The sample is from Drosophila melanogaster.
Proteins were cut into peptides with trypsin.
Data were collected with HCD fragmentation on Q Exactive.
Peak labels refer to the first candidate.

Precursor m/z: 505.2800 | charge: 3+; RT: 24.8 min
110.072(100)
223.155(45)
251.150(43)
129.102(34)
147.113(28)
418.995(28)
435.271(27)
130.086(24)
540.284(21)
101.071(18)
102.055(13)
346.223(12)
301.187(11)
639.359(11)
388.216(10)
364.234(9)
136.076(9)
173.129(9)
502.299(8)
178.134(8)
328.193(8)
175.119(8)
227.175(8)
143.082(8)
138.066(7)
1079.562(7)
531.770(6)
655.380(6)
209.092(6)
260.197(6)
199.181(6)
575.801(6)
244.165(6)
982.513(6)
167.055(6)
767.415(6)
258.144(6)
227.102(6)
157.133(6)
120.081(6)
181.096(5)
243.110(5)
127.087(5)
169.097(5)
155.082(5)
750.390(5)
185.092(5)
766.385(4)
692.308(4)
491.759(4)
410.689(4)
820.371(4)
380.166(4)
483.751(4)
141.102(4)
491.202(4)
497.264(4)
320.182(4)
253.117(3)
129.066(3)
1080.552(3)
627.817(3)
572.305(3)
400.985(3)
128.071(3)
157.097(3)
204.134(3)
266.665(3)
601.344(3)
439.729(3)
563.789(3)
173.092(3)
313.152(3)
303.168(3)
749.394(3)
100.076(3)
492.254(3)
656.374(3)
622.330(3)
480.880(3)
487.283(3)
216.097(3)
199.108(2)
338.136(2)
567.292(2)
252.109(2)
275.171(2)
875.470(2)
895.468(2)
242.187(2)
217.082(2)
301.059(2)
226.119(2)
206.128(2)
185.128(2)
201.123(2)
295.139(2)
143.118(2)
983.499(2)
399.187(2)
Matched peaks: 101.07 [imm Q], 110.07 [imm H], 129.10 [y1-H2O+], 130.09 [y1-NH3+], 141.10 [internal AP-CO], 147.11 [y1+], 157.10 [internal PS-CO], 157.13 [internal LA-CO], 169.10 [internal AP], 185.09 [internal PS], 185.13 [internal LA], 199.18 [internal LL-CO], 216.10 [internal SQ], 223.16 [a2+], 227.18 [internal LL], 242.19 [y2-H2O+], 243.11 [internal NQ], 251.15 [b2+], 252.11 [internal HN], 260.20 [y2+], 266.67 [b5++], 295.14 [internal PSQ-H2O], 313.15 [internal PSQ], 320.18 [y5++], 346.22 [b3-H2O+], 364.23 [b3+], 380.17 [internal QHN], 435.27 [b4+], 439.73 [y7-NH3++], 491.76 [y8++], 502.30 [y4+], 531.77 [y9-NH3++], 540.28 [y9++], 563.79 [b10++], 567.29 [y10-NH3++], 575.80 [y10++], 601.34 [b6-H2O+], 622.33 [y5-NH3+], 627.82 [b11++], 639.36 [y5+], 692.31 [internal PSQQHN], 750.39 [y6-NH3+], 767.42 [y6+], 875.47 [b8+], 895.47 [y7+], 982.51 [y8+], 1079.56 [y9+]
First choice: HLLAPSQQHNQLK (prob. 99%)
Mods: none
Elemental formula: C66H108N22O19
Protein: Fascetto (feo, Q9VZ62)
Position in protein: 547-559
Taxon: Drosophila melanogaster
Measured neutral mass: 1512.818 Da
Residues whose order the peaks leave open: H1-L2